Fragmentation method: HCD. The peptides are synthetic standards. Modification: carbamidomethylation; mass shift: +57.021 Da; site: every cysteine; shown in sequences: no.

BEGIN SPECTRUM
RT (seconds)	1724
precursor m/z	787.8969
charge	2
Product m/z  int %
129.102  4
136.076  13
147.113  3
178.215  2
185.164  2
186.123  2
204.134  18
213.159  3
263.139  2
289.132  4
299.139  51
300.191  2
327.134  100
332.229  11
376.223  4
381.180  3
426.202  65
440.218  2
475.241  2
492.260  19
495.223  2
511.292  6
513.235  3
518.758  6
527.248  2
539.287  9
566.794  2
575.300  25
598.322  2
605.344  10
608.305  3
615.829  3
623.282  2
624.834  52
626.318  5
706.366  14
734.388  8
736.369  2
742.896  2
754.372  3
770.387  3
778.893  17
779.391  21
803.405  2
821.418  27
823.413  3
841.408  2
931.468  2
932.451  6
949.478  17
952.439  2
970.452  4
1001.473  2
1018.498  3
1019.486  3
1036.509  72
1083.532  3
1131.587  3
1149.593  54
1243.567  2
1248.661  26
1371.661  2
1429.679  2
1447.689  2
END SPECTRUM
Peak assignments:
147.113 → y1 +K
204.134 → y2 +G
332.229 → y3 +K
492.260 → y4 +C
605.344 → y5 +I
734.388 → y6 +E
821.418 → y7 +S
949.478 → y8 +Q
475.241 → y8++
1036.509 → y9 +S
518.758 → y9++
1149.593 → y10 +L
575.300 → y10++
1248.661 → y11 +V
624.834 → y11++
706.366 → y12++ +Y
327.134 → b2 +YY
426.202 → b3 +V
539.287 → b4 +L
626.318 → b5 +S
754.372 → b6 +Q
841.408 → b7 +S
970.452 → b8 +E
1083.532 → b9 +I
1243.567 → b10 +C
1371.661 → b11 +K
129.102 → y1-H2O
186.123 → y2-H2O
803.405 → y7-H2O
931.468 → y8-H2O
932.451 → y8-NH3
1018.498 → y9-H2O
1019.486 → y9-NH3
1131.587 → y10-H2O
615.829 → y11-H2O++
608.305 → b5-H2O
736.369 → b6-H2O
952.439 → b8-H2O
299.139 → a2
511.292 → a4
598.322 → a5
778.893 → parent-H2O++
779.391 → parent-NH3++
185.164 → internal VL-CO
213.159 → internal VL
263.139 → internal YV
289.132 → internal CK
300.191 → internal VLS
376.223 → internal YVL
136.076 → immonium Y
Peptide candidates:
1. YYVLSQSEICKGK (confidence 99%)
PTMs: only the fixed ones; Chemical formula: C70H111N17O22S; Calculated monoisotopic mass: 1573.7810 Da; Mass error: -1.1 ppm